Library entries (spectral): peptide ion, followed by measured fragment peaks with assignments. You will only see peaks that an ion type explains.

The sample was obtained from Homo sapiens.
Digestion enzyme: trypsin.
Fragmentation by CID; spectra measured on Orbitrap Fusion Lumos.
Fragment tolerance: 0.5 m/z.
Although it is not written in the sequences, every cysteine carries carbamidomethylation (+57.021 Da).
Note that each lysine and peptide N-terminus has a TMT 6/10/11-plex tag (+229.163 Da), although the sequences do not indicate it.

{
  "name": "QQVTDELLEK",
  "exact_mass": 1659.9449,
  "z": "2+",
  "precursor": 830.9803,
  "peaks": [[330.16, 7, "a1"], [358.22, 20, "b1"], [376.29, 35, "y1"], [458.29, 6, "a2"], [486.29, 34, "b2"], [505.27, 27, "y2"], [557.30, 11, "a3"], [585.38, 31, "b3"], [618.42, 24, "y3"], [686.38, 13, "b4"], [731.46, 28, "y4"], [784.41, 3, "b5-NH3"], [801.49, 100, "b5"], [822.20, 49, "precursor-H2O²⁺"], [842.52, 13, "y5-H2O"], [860.50, 81, "y5"], [861.45, 3, "y5+i"], [902.48, 3, "a6"], [930.48, 31, "b6"], [975.52, 22, "y6"], [1043.55, 33, "b7"], [1058.51, 3, "y7-H2O"], [1076.60, 59, "y7"], [1077.66, 3, "y7+i"], [1156.64, 26, "b8"], [1175.64, 32, "y8"], [1176.71, 2, "y8+i"], [1257.71, 3, "a9"], [1285.66, 51, "b9"], [1303.70, 31, "y9"]]
}
Confidence in the match: 0.99